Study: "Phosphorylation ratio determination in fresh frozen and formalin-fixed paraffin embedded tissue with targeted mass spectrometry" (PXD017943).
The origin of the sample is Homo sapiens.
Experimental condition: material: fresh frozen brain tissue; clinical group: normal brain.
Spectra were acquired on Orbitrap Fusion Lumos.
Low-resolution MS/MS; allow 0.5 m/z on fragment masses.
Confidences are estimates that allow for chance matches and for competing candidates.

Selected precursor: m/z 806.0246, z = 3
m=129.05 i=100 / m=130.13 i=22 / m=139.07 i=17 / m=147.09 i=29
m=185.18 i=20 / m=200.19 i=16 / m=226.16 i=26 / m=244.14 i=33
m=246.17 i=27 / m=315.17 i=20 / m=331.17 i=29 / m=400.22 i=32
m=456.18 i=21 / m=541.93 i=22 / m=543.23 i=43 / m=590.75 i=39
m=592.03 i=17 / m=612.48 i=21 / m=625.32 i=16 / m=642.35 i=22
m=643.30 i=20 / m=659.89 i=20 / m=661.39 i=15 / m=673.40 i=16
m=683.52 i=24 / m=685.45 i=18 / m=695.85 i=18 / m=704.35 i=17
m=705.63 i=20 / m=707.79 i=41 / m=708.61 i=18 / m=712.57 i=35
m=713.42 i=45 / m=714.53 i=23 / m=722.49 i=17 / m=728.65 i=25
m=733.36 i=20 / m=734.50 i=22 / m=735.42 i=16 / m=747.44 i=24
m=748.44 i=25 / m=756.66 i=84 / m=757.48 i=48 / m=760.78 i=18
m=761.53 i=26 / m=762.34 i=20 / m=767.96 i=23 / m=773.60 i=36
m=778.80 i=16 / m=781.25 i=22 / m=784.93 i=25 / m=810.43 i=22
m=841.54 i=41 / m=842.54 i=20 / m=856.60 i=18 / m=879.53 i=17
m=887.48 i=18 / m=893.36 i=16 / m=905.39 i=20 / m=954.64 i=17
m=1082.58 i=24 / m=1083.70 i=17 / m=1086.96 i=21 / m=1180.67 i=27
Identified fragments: 147.09 is y1 +K; 331.17 is y3 +PS; 713.42 is y6 +SKS[+79.9663]; 810.43 is y7 +P; 954.64 is y9 +GS; 1180.67 is y11 +PE; 590.75 is y11^2+; 707.79 is y13^2+ +M[+15.9949]S; 756.66 is y14^2+ +P; 784.93 is y15^2+ +G; 767.96 is y22^3+; 244.14 is b2 +DK; 761.53 is b7; 905.39 is b9 +SG; 760.78 is b15^2+; 728.65 is b21^3+; 129.05 is y1-18; 712.57 is y7-98; 856.60 is y9-98; 1082.58 is y11-98; 541.93 is y11-98^2+; 226.16 is b2-18; 456.18 is b4-18; 543.23 is b5-18; 400.22 is y4-98 or y8-98^2+; 1086.96 is y21^2+ or b22-98^2+; 773.60 is precursor-98^3+; 714.53 is y6 M+1
What it could be:
* DKTESVTSGPM[+15.9949]SPEGSPSKS[+79.9663]PSK, 95%
Mods: oxidation on M11 and phosphorylation on S20 | Elemental formula: C95H159N26O43PS | Theoretical neutral mass: 2415.0513 Da | Error: +0.3 ppm | Cleavages seen: 14 of 22 | Protein: Beta-adducin (ADD2, P35612) | Position in protein: 682-704 | Taxon: Homo sapiens | Neutral mass: 2415.052 Da | Residues whose order the peaks leave open: T3-T7, M11-S12, P13-E14, S18-S20